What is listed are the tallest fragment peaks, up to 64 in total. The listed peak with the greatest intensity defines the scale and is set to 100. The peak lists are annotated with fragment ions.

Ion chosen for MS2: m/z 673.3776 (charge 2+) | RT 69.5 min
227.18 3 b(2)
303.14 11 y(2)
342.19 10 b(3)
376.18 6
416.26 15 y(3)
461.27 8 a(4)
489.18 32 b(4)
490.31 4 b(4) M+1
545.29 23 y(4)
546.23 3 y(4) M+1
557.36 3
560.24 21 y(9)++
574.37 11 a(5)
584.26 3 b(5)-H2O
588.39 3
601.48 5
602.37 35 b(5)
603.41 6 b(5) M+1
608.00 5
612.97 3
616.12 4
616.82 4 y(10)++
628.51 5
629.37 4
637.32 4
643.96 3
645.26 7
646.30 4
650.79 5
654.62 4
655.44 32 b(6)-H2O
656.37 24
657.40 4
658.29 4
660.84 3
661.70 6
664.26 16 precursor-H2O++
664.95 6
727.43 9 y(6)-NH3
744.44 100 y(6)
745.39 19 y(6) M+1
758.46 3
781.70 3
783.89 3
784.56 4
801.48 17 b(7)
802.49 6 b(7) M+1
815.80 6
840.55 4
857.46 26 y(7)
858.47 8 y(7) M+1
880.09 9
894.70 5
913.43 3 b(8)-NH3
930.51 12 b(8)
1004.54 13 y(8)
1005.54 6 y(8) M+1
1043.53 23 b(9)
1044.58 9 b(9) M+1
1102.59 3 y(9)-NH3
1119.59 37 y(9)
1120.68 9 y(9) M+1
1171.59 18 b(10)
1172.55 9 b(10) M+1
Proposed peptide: ILDFIAQELQR (0.99)
Mods: none
Molecular formula: C61H100N16O18
Theoretical neutral mass: 1344.7402 Da
Mass error: +0.4 ppm
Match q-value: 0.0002
Measured neutral mass: 1344.741 Da
Order taken from the database: A6-Q7

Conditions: Protease: trypsin. The peptide ions were fragmented by CID; the mass spectrometer was LTQ Orbitrap Velos. Expect fragment mass errors of up to 0.5 m/z.